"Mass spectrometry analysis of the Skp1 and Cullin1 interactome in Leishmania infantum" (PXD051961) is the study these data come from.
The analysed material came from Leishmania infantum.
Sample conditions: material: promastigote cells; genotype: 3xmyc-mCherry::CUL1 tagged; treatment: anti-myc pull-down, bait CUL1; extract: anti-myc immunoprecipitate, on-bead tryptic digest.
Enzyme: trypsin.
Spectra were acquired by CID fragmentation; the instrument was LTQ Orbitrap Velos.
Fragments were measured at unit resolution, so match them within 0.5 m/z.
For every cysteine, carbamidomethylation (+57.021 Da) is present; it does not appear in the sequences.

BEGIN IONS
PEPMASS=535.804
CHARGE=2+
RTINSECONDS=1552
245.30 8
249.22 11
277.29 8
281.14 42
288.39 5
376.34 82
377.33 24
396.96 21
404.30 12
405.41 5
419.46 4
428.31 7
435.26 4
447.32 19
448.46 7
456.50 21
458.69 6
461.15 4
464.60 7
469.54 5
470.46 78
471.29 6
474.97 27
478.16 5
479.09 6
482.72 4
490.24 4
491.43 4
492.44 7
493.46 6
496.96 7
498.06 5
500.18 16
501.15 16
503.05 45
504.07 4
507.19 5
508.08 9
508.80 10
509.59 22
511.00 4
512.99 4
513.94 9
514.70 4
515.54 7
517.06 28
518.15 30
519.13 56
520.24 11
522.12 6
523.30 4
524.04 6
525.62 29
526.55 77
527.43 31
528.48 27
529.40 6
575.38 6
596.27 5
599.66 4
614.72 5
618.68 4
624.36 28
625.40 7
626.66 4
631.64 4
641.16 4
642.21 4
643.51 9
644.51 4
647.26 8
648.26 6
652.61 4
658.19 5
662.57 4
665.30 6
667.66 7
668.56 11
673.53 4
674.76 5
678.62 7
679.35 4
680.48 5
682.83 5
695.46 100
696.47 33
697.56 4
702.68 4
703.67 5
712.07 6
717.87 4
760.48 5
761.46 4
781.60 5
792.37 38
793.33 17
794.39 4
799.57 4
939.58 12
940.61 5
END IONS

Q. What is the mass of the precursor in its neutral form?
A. Evaluating 2 × (m/z − 1.00728) gives 1069.593 Da.

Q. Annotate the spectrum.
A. {"376.34": "y3", "447.32": "y4", "643.51": "y6", "799.57": "y7", "428.31": "b4", "624.36": "b6", "695.46": "b7", "792.37": "b8", "396.96": "b8 2+", "939.58": "b9", "470.46": "b9 2+", "526.55": "precursor-H2O 2+", "377.33": "y3 M+1", "448.46": "y4 M+1", "644.51": "y6 M+1", "696.47": "b7 M+1", "793.33": "b8 M+1", "940.61": "b9 M+1"}

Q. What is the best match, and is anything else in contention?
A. AAERPVAPFL [99%]

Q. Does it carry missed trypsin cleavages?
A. Count: 0.

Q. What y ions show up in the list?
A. y3, y4, y6 and y7.

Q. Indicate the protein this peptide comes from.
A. Hypothetical_protein_-_conserved (LINF_280014800, A0A6L0XHN7), residues 180 to 189.

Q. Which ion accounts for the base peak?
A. m/z 695.46 is labelled b7, which refers to the first 7 residues (AAERPVA), charge 1+.